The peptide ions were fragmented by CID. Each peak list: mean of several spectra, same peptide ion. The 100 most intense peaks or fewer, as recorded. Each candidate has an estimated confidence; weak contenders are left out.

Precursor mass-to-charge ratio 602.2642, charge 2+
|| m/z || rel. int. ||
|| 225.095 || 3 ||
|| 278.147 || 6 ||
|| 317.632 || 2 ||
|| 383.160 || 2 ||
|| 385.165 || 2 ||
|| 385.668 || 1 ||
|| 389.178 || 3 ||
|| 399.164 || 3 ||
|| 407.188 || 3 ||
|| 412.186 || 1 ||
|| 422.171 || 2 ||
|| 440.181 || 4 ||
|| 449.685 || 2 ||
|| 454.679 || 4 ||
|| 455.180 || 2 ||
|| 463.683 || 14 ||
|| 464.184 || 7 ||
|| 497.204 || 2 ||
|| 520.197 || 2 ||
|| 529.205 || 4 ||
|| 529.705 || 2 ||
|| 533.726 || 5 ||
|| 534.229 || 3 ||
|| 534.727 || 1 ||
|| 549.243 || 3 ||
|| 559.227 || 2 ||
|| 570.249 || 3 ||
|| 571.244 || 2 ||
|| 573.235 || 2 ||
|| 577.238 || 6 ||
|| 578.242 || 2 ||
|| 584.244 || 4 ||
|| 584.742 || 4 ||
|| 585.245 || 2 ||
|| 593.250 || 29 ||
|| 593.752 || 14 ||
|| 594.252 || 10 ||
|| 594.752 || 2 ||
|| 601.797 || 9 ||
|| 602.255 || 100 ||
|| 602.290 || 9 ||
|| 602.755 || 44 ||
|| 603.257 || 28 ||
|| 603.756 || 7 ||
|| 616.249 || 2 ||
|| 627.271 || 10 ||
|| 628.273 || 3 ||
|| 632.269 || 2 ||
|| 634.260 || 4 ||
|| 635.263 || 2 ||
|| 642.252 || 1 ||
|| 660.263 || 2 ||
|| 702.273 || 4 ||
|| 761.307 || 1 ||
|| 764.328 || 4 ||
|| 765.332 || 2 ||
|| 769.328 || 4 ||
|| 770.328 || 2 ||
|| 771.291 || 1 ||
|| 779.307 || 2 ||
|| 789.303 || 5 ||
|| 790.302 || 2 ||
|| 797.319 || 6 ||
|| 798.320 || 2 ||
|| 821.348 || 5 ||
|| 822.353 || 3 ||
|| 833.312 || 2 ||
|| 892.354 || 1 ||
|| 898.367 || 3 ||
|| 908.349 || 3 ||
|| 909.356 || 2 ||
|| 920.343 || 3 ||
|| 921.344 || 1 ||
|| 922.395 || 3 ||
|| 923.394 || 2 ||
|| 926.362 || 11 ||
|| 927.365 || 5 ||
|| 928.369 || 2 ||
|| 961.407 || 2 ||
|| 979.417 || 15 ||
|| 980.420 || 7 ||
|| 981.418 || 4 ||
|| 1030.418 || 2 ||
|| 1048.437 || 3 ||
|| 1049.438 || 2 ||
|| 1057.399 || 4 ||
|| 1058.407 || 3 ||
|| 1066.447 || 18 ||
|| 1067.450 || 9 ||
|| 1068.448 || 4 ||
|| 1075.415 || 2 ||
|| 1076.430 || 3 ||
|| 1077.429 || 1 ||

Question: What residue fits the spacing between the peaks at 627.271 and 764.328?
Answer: The gap equals 137.057 and corresponds to histidine (H), which has a residue mass of 137.059.

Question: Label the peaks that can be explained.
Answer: y2+ = 278.147, y3+ = 407.188, y4+ = 570.249, y5+ = 627.271, y6+ = 764.328, y7+ = 821.348, y8+ = 922.395, y9+ = 979.417, y10+ = 1066.447, y10++ = 533.726, b2+ = 225.095, b4+ = 383.160, b5+ = 440.181, b6+ = 577.238, b7+ = 634.260, b7++ = 317.632, b8+ = 797.319, b8++ = 399.164, b9+ = 926.362, b9++ = 463.683, b10+ = 1057.399, b10++ = 529.205, y3-H2O+ = 389.178, y9-H2O+ = 961.407, y10-H2O+ = 1048.437, b5-H2O+ = 422.171, b6-H2O+ = 559.227, b7-H2O+ = 616.249, b8-H2O+ = 779.307, b9-H2O+ = 908.349, b9-H2O++ = 454.679, b10-H2O++ = 520.197, a5+ = 412.186, a6+ = 549.243, a8+ = 769.328, a9+ = 898.367, precursor-H2O++ = 593.250, precursor++ = 602.255, b9-H2O++ 13C = 455.180, b9++ 13C = 464.184, b10++ 13C = 529.705, y10++ 13C = 534.229, y10++ 13C2 = 534.727, y4+ 13C = 571.244, b6+ 13C = 578.242, precursor-H2O++ 13C = 593.752, precursor-H2O++ 13C2 = 594.252, precursor-H2O++ 13C3 = 594.752, precursor++ 13C = 602.755, precursor++ 13C2 = 603.257, precursor++ 13C3 = 603.756, y5+ 13C = 628.273, b7+ 13C = 635.263, y6+ 13C = 765.332, a8+ 13C = 770.328, b8+ 13C = 798.320, y7+ 13C = 822.353, b9-H2O+ 13C = 909.356, y8+ 13C = 923.394, b9+ 13C = 927.365, b9+ 13C2 = 928.369, y9+ 13C = 980.420, y9+ 13C2 = 981.418, y10-H2O+ 13C = 1049.438, b10+ 13C = 1058.407, y10+ 13C = 1067.450, y10+ 13C2 = 1068.448

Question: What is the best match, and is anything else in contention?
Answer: HSGTGHGYEMK
Est. probability: 99%
Lower-ranked matches: none in contention

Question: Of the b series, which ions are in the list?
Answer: b2, b4, b5, b6, b7, b8, b9 and b10.

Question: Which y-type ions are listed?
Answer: y2, y3, y4, y5, y6, y7, y8, y9 and y10.

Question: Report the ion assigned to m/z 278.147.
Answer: That peak, m/z 278.147, is y2+: the last 2 residues (MK), charge 1+.